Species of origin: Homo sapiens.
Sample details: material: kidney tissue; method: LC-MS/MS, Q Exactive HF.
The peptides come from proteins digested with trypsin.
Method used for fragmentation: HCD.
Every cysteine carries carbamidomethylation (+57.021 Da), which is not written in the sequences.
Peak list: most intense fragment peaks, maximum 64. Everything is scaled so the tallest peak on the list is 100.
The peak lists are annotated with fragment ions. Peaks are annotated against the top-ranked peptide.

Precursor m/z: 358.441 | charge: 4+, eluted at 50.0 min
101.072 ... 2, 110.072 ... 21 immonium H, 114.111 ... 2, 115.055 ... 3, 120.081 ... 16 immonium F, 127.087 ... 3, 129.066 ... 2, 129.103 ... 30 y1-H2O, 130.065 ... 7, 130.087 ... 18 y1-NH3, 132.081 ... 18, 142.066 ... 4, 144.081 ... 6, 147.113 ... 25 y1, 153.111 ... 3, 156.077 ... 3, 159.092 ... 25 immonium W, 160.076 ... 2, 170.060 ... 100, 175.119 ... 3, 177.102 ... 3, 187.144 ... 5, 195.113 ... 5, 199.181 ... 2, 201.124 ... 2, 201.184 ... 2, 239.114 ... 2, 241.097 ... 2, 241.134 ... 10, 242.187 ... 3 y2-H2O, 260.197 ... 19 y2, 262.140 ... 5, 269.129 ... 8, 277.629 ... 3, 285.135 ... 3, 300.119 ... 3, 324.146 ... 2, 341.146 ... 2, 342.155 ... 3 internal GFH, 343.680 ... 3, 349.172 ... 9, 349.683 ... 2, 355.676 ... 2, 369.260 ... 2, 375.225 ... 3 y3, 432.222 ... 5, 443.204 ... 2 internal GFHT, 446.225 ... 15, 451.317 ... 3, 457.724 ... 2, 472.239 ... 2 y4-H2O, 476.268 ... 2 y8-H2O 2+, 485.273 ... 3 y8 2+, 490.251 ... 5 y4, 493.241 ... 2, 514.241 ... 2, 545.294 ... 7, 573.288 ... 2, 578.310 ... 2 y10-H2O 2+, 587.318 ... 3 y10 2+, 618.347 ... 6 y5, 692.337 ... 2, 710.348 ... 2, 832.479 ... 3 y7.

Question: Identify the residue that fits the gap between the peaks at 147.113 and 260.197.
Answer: Here the gap is 113.084, a match for leucine or isoleucine (L/I) with its residue mass of 113.084.

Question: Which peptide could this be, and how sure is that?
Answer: WAGFHTIKDDIK 99%

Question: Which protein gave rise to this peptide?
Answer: SURP and G-patch domain-containing protein 2 (SUGP2, Q8IX01), residues 335 to 346.